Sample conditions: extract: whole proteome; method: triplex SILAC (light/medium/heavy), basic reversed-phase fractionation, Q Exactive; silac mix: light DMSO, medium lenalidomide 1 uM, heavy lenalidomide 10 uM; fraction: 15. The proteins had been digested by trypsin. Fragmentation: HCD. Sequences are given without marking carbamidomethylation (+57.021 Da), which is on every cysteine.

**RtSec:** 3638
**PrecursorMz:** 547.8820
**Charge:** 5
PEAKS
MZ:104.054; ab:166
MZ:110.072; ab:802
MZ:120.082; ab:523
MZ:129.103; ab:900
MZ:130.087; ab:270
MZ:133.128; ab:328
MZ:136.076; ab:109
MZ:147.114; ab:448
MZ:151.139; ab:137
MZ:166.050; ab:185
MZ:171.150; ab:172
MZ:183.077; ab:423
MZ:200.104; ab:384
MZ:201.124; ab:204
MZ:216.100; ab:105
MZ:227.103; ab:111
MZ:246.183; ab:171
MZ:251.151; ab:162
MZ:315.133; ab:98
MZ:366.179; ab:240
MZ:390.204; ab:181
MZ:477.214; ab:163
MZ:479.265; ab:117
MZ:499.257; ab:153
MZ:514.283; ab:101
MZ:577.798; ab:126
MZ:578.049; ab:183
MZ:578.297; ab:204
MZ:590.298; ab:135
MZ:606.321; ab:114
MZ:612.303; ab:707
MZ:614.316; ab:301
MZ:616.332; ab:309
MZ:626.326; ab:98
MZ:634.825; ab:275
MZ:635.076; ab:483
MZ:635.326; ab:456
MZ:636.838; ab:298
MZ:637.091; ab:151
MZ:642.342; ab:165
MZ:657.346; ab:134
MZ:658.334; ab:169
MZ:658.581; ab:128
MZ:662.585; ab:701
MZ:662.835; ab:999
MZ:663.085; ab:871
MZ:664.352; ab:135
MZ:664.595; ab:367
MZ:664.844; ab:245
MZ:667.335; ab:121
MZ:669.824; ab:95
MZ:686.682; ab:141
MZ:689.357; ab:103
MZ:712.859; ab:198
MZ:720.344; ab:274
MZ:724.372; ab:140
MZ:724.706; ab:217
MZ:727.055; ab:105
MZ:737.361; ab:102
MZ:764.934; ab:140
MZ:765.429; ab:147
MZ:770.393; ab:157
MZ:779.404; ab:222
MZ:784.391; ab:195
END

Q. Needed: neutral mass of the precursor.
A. 2734.374 Da, found by subtracting 1.00728 from the m/z and multiplying the difference by 5.

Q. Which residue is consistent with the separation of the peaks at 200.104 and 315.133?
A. Spacing 115.029 -> aspartate (D), residue mass 115.027.

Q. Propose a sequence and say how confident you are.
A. AQDLHLFETLKTDPEAFHQHMVK
Conf.: 99%

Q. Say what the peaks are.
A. 104.054: Imm-M; 110.072: Imm-H; 120.082: Imm-F; 129.103: y1-H2O; 130.087: y1-NH3; 147.114: y1; 183.077: b2-NH3; 200.104: b2; 246.183: y2; 315.133: b3; 366.179: DLH internal; 390.204: y6(2+); 479.265: DLHL internal; 499.257: y8(2+); 514.283: y4; 612.303: y10(2+); 642.342: y5; 669.824: y11(2+); 686.682: y17(3+); 720.344: y12(2+); 724.372: y18(3+); 724.706: y18(3+) iso1; 779.404: y6; 784.391: y13(2+)

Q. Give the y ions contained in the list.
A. y1, y2, y4, y5, y6, y8, y10, y11, y12, y13, y17 and y18.